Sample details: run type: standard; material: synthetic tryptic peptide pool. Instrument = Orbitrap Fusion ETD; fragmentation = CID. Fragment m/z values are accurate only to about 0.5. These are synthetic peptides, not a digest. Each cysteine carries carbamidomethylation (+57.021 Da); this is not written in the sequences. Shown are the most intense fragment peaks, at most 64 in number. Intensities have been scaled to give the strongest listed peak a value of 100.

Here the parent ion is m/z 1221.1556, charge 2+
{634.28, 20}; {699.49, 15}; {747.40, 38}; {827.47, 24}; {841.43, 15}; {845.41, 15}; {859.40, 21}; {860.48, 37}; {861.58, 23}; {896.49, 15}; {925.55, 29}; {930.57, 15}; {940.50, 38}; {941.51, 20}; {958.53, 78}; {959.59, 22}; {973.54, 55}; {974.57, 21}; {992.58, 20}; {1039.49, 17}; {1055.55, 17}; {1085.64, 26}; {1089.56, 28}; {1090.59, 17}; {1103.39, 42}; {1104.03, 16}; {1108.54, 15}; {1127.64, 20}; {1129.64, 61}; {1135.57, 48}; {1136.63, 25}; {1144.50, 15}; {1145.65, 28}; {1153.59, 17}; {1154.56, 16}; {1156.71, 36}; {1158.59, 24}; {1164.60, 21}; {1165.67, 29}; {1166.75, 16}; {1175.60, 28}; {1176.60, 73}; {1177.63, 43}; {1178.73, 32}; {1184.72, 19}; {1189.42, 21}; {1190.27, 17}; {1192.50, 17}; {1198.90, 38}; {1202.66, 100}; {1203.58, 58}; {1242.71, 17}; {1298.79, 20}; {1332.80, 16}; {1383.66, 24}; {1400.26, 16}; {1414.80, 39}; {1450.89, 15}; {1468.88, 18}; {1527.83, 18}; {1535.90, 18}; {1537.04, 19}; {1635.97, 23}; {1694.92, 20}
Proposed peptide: ELDLSLNELGDLGVLLLCEGLR
Certainty: 0.90
Modifications: only the fixed ones
Observed mass: 2440.297 Da
Order not shown by the fragments: L2-E8, G10-D11, G13-V14, C18-R22
Fragment annotation: 1129.64 = y(10); 973.54 = y(8); 1414.80 = y(13); 747.40 = y(6); 860.48 = y(7); 1156.71 = y(21)++; 861.58 = y(7) 13C; 974.57 = y(8) 13C; 1694.92 = b(16); 634.28 = y(5); 1527.83 = y(14); 1468.88 = b(14); 1242.71 = y(11); 896.49 = b(8)-H2O